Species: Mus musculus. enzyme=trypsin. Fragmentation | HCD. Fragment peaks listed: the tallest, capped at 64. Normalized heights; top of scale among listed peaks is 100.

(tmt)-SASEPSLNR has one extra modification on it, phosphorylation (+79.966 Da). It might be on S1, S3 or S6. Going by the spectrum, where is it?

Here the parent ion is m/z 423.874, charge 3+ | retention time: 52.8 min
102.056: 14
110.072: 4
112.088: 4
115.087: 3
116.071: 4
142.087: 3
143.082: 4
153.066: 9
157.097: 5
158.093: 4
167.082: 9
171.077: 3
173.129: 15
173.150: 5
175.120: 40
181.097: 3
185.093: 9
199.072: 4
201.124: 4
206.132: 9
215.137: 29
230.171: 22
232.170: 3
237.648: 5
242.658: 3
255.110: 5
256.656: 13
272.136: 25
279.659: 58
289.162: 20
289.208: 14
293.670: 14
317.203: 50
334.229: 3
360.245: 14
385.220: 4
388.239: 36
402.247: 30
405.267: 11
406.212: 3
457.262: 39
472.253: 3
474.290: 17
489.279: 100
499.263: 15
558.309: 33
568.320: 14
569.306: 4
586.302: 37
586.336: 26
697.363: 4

b1 at 317.203 and b2 at 388.239 will fit S3 but will not fit S1. S3 fits y5(2+) at 293.670, y4 at 489.279 and y5 at 586.336; the alternative, S6, fails to. Site: S3. Peptide: (tmt)-SAS(ph)EPSLNR.

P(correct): 0.99
Labelled peaks: 102.056 immonium E, 112.088 immonium R-17, 157.097 PS-28 internal, 158.093 y1-17, 167.082 PS-18 internal, 173.129 SL-28 internal, 175.120 y1, 185.093 PS internal, 201.124 SL internal, 230.171 tag ion, 272.136 y2-17, 289.162 y2, 289.208 a1, 293.670 y5(2+), 317.203 b1, 360.245 a2, 385.220 y3-17, 388.239 b2, 402.247 y3, 457.262 b3-98, 472.253 y4-17, 489.279 y4, 568.320 y5-18, 569.306 y5-17, 586.302 b4-98, 586.336 y5, 697.363 y6-18